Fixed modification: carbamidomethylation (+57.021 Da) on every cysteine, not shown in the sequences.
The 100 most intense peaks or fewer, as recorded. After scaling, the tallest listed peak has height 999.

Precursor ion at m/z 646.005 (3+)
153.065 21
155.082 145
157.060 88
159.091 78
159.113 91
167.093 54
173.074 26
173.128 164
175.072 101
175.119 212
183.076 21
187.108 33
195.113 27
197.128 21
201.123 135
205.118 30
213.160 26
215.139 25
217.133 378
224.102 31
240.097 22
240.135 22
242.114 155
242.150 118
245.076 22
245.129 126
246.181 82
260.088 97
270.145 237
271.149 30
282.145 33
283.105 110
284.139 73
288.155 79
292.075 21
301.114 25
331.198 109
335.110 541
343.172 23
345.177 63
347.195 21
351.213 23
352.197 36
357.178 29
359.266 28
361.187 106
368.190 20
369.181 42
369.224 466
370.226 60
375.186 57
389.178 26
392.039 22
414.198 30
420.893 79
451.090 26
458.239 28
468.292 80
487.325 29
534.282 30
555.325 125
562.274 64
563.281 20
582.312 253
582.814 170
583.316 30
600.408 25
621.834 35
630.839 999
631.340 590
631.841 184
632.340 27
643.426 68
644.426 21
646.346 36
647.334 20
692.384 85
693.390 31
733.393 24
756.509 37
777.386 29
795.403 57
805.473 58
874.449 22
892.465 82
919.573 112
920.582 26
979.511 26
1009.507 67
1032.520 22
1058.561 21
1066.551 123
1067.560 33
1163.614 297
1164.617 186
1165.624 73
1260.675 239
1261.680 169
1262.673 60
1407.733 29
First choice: SSISGPFPPSSSLHSVPPR - 99%
Modifications: none; Formula: C86H134N24O27; Calculated monoisotopic mass: 1934.9850 Da; Intensity explained: 71%; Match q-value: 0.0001; Source protein: Rab11 family-interacting protein 5 (Rab11fip5, Q8R361); Residues whose order the peaks leave open: G5-P6
Fragment ions:
m/z 175.119: y1
m/z 369.224: y3
m/z 468.292: y4
m/z 555.325: y5
m/z 692.384: y6
m/z 805.473: y7
m/z 1066.551: y10
m/z 1163.614: y11
m/z 582.312: y11 2+
m/z 1260.675: y12
m/z 630.839: y12 2+
m/z 1407.733: y13
m/z 175.072: b2
m/z 288.155: b3
m/z 375.186: b4
m/z 351.213: y3-H2O
m/z 352.197: y3-NH3
m/z 621.834: y12-H2O 2+
m/z 157.060: b2-H2O
m/z 270.145: b3-H2O
m/z 357.178: b4-H2O
m/z 414.198: b5-H2O
m/z 347.195: a4
m/z 155.082: GP internal
m/z 159.113: SV-CO internal
m/z 173.128: SI-CO internal
m/z 187.108: SV internal
m/z 195.113: PP internal
m/z 197.128: VP internal
m/z 201.123: SI internal
m/z 217.133: PF-CO internal
m/z 224.102: SGP-H2O internal
m/z 242.114: SGP internal
m/z 245.129: PF internal
m/z 282.145: PPS internal
m/z 345.177: SISG internal
m/z 271.149: b3-H2O isotope
m/z 370.226: y3 isotope
m/z 582.814: y11 2+ isotope
m/z 583.316: y11 2+ 2nd isotope
m/z 631.340: y12 2+ isotope
m/z 631.841: y12 2+ 2nd isotope
m/z 632.340: y12 2+ 3rd isotope
m/z 693.390: y6 isotope
m/z 1067.560: y10 isotope
m/z 1164.617: y11 isotope
m/z 1165.624: y11 2nd isotope
m/z 1261.680: y12 isotope
m/z 1262.673: y12 2nd isotope

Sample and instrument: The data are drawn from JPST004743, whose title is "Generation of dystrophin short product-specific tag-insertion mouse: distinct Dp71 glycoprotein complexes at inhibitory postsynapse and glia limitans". The sample under study is from Mus musculus. Proteolytic enzyme: trypsin. Precursors were fragmented using HCD; instrument: Q Exactive.